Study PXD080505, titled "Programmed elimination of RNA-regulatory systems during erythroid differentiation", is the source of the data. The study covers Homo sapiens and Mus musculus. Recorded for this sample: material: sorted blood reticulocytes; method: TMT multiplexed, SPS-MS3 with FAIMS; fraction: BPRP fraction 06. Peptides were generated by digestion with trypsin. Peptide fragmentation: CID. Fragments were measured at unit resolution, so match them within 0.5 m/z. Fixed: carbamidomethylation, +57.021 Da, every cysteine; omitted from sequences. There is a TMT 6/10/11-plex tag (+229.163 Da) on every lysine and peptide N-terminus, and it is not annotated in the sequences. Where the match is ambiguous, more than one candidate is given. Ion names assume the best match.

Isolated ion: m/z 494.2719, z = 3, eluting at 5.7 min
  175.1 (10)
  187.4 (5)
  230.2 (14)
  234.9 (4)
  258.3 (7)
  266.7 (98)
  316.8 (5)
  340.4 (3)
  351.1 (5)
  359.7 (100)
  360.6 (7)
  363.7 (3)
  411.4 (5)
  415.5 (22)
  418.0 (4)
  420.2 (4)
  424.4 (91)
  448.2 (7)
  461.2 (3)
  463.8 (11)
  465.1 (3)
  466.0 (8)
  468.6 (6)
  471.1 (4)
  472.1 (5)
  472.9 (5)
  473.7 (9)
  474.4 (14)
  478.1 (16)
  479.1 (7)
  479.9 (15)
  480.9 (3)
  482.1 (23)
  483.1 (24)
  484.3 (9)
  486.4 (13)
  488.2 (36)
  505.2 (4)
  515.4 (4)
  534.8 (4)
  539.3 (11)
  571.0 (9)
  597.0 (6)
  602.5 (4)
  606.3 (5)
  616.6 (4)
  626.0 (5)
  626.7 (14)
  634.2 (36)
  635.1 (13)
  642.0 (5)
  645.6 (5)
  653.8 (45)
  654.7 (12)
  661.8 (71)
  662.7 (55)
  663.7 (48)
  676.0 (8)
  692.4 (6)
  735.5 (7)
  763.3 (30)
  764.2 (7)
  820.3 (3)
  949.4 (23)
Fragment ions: 175.1 is y1; 266.7 is y2++; 359.7 is y4++; 424.4 is y5++; 479.9 is y6-H2O++; 488.2 is precursor-H2O+++; 505.2 is b3; 515.4 is y2-NH3; 539.3 is y7++; 634.2 is b4; 635.1 is b4 isotope; 653.8 is b8++; 763.3 is b5; 764.2 is b5 isotope; 820.3 is b6; 949.4 is b7
Likeliest peptide: SSTEEGEKR (0.99)
Modified residues: only the fixed ones
Calculated mass: 1479.7935 Da
Explained intensity: 50%
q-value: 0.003
Protein: 26S proteasome non-ATPase regulatory subunit 12 (Psmd12, Q9D8W5)
Protein positions: 342-350
Species: Mus musculus